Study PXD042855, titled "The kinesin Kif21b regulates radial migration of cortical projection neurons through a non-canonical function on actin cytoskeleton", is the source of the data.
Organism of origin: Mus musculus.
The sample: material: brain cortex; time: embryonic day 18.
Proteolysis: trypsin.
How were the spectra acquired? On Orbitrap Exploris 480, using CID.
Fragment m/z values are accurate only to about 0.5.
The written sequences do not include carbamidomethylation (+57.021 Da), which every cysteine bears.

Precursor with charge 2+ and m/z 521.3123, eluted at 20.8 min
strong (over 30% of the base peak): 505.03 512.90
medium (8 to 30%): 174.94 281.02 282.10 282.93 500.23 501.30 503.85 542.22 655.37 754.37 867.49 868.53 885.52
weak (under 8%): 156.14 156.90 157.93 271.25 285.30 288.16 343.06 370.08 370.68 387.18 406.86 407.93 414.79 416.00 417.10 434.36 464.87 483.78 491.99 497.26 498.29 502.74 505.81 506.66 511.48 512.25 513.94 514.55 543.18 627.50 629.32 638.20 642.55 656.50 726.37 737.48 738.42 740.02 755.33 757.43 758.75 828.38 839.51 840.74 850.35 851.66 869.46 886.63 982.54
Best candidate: RQQEIVLR [very strong, 99%]
Modifications: none | Molecular formula: C44H80N16O13 | Precursor error: +0.9 ppm | Matched intensity: 34% | Cleavages seen: 7 of 7 | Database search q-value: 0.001 | From protein: Kinesin-like protein KIF21B (Kif21b, Q9QXL1) | Protein positions: 807-814
Fragment annotation:
| m/z | ion |
|---|---|
| 500.23 | y4 |
| 867.49 | b7 |
| 754.37 | b6 |
| 174.94 | y1 |
| 655.37 | b5 |
| 542.22 | b4 |
| 868.53 | b7 13C |
| 501.30 | y4 13C |
| 885.52 | y7 |
| 755.33 | b6 13C |
| 656.50 | b5 13C |
| 839.51 | a7 |
| 512.25 | parent-H2O++ |
| 757.43 | y6 |
| 543.18 | b4 13C |
| 886.63 | y7 13C |
| 288.16 | y2 |
| 850.35 | b7-NH3 |
| 726.37 | a6 |
| 629.32 | y5 |